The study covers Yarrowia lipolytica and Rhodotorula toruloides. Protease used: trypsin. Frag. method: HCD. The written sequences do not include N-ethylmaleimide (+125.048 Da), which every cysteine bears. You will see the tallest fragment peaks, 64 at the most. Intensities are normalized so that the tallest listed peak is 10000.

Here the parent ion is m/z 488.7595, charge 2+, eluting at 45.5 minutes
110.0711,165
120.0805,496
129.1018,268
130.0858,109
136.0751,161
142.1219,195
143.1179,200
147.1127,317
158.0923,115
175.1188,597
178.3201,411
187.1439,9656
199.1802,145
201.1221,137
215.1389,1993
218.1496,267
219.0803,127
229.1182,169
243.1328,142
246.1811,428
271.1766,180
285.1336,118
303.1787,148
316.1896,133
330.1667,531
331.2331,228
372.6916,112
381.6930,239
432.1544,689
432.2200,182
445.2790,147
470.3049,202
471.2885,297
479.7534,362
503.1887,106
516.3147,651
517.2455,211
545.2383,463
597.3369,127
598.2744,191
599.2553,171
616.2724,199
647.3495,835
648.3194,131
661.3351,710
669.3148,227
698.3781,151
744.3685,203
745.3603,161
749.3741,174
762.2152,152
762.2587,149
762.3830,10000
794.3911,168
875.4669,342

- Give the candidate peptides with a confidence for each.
  TIDMANIAK, 99%

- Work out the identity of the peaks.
  762.38 is y(7), 187.14 is a(2), 215.14 is b(2), 647.35 is y(6), 432.15 is int(DMAN), 516.31 is y(5), 330.17 is b(3), 479.75 is parent-H2O^2, 875.47 is y(8), 147.11 is y(1), 129.10 is y(1)-H2O, 218.15 is y(2), 381.69 is y(7)^2, 331.23 is y(3), 744.37 is y(7)-H2O, 229.12 is int(ID), 745.36 is y(7)-NH3, 445.28 is y(4), 201.12 is y(2)-NH3, 372.69 is y(7)-H2O^2, 130.09 is y(1)-NH3

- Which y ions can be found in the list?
  y1, y2, y3, y4, y5, y6, y7 and y8.

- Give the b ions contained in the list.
  b2 and b3.

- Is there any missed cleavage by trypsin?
  No, none.